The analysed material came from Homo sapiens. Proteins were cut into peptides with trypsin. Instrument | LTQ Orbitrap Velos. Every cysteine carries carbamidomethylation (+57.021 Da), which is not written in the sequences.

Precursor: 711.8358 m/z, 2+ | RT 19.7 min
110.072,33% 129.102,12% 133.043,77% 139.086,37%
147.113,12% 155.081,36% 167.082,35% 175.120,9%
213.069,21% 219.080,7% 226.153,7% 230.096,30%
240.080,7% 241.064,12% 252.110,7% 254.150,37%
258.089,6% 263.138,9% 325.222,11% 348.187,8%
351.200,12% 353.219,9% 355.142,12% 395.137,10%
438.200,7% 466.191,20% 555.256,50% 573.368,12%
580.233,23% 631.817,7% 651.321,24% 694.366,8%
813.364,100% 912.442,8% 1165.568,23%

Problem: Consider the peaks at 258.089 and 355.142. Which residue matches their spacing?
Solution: The observed gap, 97.053, agrees with the residue mass of proline (P), 97.053.

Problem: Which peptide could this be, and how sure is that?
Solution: CPPGVVPACHNSK
Reliability: 0.99

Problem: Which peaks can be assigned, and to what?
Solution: H immonium at 110.07 | y1-H2O at 129.10 | a1 at 133.04 | y1 at 147.11 | int(PG) at 155.08 | a2 at 230.10 | b2-H2O at 240.08 | int(HN) at 252.11 | int(PGV) at 254.15 | b2 at 258.09 | y3 at 348.19 | int(PPGV) at 351.20 | int(PGVV) at 353.22 | b3 at 355.14 | y12 2+ at 631.82 | y7 at 813.36 | y11 at 1165.57

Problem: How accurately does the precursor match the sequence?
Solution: Compared with the calculated m/z (711.8345), the error amounts to +1.9 ppm.